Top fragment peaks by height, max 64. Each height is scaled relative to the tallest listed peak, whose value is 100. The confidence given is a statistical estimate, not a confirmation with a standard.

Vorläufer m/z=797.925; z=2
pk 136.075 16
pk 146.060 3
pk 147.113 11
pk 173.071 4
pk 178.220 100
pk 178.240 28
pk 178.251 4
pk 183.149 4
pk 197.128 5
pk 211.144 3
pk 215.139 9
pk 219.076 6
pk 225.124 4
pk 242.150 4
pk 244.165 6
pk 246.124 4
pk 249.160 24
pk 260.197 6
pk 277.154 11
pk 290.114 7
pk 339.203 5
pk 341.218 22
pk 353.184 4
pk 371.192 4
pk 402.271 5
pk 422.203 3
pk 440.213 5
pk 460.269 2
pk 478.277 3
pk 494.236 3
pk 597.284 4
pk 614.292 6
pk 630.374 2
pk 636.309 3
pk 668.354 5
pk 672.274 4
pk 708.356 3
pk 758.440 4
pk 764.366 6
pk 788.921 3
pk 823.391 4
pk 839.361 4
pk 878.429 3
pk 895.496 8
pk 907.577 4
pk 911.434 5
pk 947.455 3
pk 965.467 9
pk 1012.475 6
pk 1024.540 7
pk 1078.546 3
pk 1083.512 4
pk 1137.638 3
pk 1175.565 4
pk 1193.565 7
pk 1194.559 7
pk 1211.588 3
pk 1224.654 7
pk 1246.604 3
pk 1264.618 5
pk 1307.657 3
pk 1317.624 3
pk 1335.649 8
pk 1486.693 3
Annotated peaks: 147.113 y1; 215.139 a2; 225.124 b2-18; 260.197 y2; 353.184 b3-18; 371.192 b3; 402.271 y4; 440.213 b4-18; 494.236 internal HQLD; 597.284 b10^2; 630.374 y6; 668.354 y12-17^2; 758.440 y7; 788.921 precursor-18^2; 895.496 y8; 947.455 b8-18; 965.467 b8; 1024.540 y9; 1078.546 b9; 1137.638 y10; 1175.565 b10-18; 1193.565 b10; 1194.559 b10 M+1; 1224.654 y11; 1246.604 b11-18; 1264.618 b11; 1307.657 a12; 1335.649 b12
Proposed peptide: ELQSLEHQLDAAIK (confidence 0.99)
Chemical formula: C69H115N19O24
Calculated monoisotopic mass: 1593.8362 Da
Precursor neutral mass: 1593.835 Da
Stretches of unproven order: E1-Q3

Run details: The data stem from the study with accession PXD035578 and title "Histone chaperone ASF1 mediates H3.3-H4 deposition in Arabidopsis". Organism: Arabidopsis thaliana. Recorded for this sample: strain: Col-0; method: IP-MS, 140 min gradient, Orbitrap. Proteins were digested with trypsin. Ion dissociation was performed by HCD.